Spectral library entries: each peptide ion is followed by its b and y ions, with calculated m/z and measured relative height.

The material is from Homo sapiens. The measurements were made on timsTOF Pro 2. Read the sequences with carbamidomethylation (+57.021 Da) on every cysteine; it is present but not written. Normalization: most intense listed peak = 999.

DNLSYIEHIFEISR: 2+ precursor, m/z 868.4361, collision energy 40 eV
230.077	909	b2
343.161	864	b3
375.235	801	y3
430.193	693	b4
504.278	999	y4
593.257	315	b5
651.346	621	y5
706.341	594	b6
764.430	702	y6
901.489	630	y7
1030.532	585	y8
1085.526	369	b9
1143.616	162	y9
1232.595	297	b10
1306.679	324	y10
1474.721	396	b12
1506.795	81	y12

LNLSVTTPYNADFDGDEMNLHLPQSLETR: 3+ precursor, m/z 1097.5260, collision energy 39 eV
228.134	999	b2
428.250	369	b4
527.319	321	b5
628.366	547	b6
943.521	511	y8
1058.984	725	y18(2+)
1103.573	143	b10
1332.106	666	y23(2+)
1432.164	630	y25(2+)

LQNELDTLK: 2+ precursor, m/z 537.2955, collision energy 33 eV
361.245	999	y3
476.271	301	y4
589.356	379	y5
718.398	629	y6
832.441	112	y7
960.500	603	y8

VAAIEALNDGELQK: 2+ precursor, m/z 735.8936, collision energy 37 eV
242.150	546	b3
275.171	138	y2
355.234	126	b4
388.255	373	y3
484.277	332	b5
517.298	216	y4
555.314	378	b6
574.320	503	y5
668.398	173	b7
689.346	179	y6
782.441	121	b8
803.389	838	y7
897.468	88	b9
916.473	649	y8
954.489	71	b10
987.511	999	y9
1083.532	154	b11
1116.553	856	y10
1196.616	116	b12
1229.637	209	y11
1300.674	188	y12
1324.674	78	b13
1371.711	85	y13

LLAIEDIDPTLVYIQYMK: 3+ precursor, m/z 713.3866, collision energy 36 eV
227.175	999	b2
278.153	382	y2
298.213	495	b3
411.297	520	b4
441.217	414	y3
569.275	179	y4
655.366	804	b6
682.359	569	y5
768.450	195	b7
845.423	447	y6
883.477	910	b8
944.491	560	y7
1057.575	463	y8
1081.578	634	b10
1158.623	471	y9
1255.676	73	y10

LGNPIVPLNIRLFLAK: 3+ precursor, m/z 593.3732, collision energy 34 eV
331.234	363	y3
382.208	187	b4
592.879	999	y10(2+)
642.414	667	y11(2+)
747.482	324	y13(2+)
747.488	234	y6
974.615	308	y8
1184.751	144	y10

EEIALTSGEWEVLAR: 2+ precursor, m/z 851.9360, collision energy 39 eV
259.092	999	b2
359.240	466	y3
372.177	425	b3
443.214	674	b4
458.309	508	y4
556.298	716	b5
587.351	591	y5
657.345	92	b6
744.377	674	b7
773.430	291	y6
801.399	458	b8
902.473	466	y7
959.495	408	y8
1046.526	533	y9
1116.521	291	b10
1147.574	441	y10
1245.563	524	b11
1260.658	375	y11
1331.695	258	y12

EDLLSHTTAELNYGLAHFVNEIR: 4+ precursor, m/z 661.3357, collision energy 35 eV
449.219	999	b8(2+)
578.317	895	y10(2+)
716.870	372	y12(2+)
777.425	290	y6
897.431	418	b8
914.484	500	y7
923.976	720	y16(2+)
985.521	244	y8